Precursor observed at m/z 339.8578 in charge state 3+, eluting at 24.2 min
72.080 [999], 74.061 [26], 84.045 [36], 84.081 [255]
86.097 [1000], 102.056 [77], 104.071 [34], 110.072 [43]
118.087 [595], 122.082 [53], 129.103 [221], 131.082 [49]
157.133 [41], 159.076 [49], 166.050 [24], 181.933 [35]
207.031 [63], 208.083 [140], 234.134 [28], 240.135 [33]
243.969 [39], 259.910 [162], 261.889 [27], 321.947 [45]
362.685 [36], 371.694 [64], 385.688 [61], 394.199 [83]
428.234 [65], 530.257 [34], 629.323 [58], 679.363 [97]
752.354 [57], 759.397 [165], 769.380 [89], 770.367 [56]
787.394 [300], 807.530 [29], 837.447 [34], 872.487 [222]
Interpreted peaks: 86.097 (L/I immonium); 72.080 (V immonium); 118.087 (y1); 787.394 (b7); 84.081 (K-17 immonium); 759.397 (a7); 769.380 (b7-18); 394.199 (b7^2+); 102.056 (E immonium); 385.688 (b7-17^2+); 629.323 (b5); 770.367 (b7-17); 131.082 (int(SA-28)); 159.076 (int(SA)); 84.045 (E-18 immonium); 240.135 (b2-18)
Candidate sequences:
1) KEKNESAIV (prob. 0.90)
Modifications: none | Precursor error: +1.3 ppm | Matched intensity: 71% | Cleavages seen: 3 of 8 | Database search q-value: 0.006 | Source protein: Serine/threonine-protein phosphatase 6 regulatory subunit 3 (PPP6R3, Q5H9R7) | Protein's organism: Homo sapiens | Neutral mass: 1016.552 Da | Order not fixed by the main ion series: K1-E5, S6-A7

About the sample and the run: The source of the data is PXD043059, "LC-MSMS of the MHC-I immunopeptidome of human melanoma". Sample origin: Homo sapiens. The sample: extract: MHC class I immunoprecipitated peptides. Undigested sample; no protease applied. Instrument | orbitrap.